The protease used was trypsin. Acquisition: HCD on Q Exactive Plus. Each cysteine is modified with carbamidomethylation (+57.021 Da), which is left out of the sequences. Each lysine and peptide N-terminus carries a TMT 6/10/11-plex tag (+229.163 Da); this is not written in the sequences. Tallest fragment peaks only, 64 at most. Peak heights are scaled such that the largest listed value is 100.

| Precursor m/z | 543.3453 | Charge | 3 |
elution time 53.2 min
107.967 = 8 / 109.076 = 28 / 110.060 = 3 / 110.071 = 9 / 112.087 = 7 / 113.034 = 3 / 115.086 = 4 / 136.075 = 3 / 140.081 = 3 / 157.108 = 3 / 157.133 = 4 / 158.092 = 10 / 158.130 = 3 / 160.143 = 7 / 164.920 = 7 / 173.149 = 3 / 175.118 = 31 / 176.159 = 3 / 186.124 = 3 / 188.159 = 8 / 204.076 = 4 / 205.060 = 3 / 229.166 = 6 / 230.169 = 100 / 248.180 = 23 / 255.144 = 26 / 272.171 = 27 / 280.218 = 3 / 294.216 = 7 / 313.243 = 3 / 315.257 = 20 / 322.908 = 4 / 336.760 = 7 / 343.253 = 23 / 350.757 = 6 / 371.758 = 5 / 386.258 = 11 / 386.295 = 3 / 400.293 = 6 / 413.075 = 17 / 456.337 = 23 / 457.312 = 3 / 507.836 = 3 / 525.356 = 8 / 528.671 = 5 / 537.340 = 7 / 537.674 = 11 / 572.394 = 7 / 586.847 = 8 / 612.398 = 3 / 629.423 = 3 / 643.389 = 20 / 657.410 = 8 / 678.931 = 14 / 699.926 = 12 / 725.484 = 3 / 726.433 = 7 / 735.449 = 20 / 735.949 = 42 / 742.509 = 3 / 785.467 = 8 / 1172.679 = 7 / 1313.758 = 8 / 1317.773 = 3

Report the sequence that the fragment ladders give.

The precursor m/z of 543.3453 at charge 3+ translates to a neutral mass of 1627.014 Da.

y-ion series, C-terminus onward, starting at 19.018 (water plus a proton):
y1 175.118: +156.100 = R
y2 272.171: +97.053 = P
y3 629.423: +357.252 = K(+229.16)
y4 742.509: +113.086 = L/I
y? 1172.679: +430.170 = a gap (residues unknown)
Intact peptide (MH+) less the final y ion: 455.34 = a gap consistent with L/I + L/I, after taking off the terminal +229.16

Start at 1.007 (a proton) and follow the b series from the N-terminus:
b1 343.253: +342.246 = L/I with the terminal +229.16
b2 456.337: +113.084 = L/I
b4 657.410: +201.073 = maybe N + S; order not shown
b5 785.467: +128.057 = Q

The complement of y 742.509 lies 101.05 from b 785.467: T

Result: LL{201.073}QTLKPR, incomplete where a mass is shown. L is written for L/I.

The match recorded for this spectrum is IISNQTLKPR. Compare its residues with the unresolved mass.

201.073 = SN (calculated 201.075)
Total: 1627.019 Da calculated, 1627.014 Da from the precursor.

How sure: confident
Marked peaks:
Imm-R-NH3: 112.087
y1-H2O+: 157.108
y1-NH3+: 158.092
y1+: 175.118
cleaved tag: 230.169
y2-NH3+: 255.144
y2+: 272.171
a1+: 315.257
b1+: 343.253
y4++: 371.758
b2+: 456.337
b3-H2O+: 525.356
precursor-H2O+++: 537.340
precursor-H2O+++ M+1: 537.674
TLK internal: 572.394
y8++: 586.847
y3-NH3+: 612.398
y3+: 629.423
y9++: 643.389
b4+: 657.410
b8++: 678.931
y4-NH3+: 725.484
y4+: 742.509
b5+: 785.467
y8+: 1172.679